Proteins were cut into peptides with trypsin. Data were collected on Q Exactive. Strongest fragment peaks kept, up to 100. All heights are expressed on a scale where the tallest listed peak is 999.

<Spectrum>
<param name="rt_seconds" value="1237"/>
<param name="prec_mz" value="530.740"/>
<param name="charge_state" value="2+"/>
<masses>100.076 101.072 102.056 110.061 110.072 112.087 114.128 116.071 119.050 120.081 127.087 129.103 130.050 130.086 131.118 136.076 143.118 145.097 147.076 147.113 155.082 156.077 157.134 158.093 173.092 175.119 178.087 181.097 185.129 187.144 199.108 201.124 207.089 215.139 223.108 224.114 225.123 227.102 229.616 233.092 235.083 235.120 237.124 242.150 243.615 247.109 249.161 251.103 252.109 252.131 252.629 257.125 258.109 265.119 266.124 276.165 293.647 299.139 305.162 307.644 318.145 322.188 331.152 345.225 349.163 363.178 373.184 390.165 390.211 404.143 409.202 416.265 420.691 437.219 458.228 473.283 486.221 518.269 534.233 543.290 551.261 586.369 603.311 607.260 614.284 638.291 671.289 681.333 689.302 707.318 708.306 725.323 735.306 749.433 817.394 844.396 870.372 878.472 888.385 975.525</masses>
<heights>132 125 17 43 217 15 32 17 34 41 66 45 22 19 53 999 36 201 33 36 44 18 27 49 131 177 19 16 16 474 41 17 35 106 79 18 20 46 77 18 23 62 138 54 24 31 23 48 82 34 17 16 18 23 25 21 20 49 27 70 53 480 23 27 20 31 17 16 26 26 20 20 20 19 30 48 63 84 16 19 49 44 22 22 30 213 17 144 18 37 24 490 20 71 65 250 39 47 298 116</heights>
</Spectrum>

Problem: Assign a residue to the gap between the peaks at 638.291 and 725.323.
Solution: That is a gap of 87.032, so it matches serine (S) (residue mass 87.032).

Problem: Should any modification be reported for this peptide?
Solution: Modifications to report: none.

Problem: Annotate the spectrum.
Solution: 175.12 = y1; 322.19 = y2; 437.22 = y3; 551.26 = y4; 638.29 = y5; 725.32 = y6; 888.39 = y7; 173.09 = b2; 158.09 = y1-NH3; 305.16 = y2-NH3; 534.23 = y4-NH3; 707.32 = y6-H2O; 870.37 = y7-H2O; 486.22 = y8-H2O 2+; 155.08 = b2-H2O; 318.15 = b3-H2O; 145.10 = a2; 223.11 = int YS-CO; 233.09 = int YS-H2O; 237.12 = int TY-CO; 247.11 = int TY-H2O; 251.10 = int YS; 265.12 = int TY; 404.14 = int SSND; 112.09 = immonium R-NH3; 120.08 = immonium F; 136.08 = immonium Y; 224.11 = int YS-CO iso1

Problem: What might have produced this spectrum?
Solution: ATYSSNDFR
How sure: very high

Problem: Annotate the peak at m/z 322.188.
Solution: It is y2 at m/z 322.188: the last 2 residues (FR), charge 1+.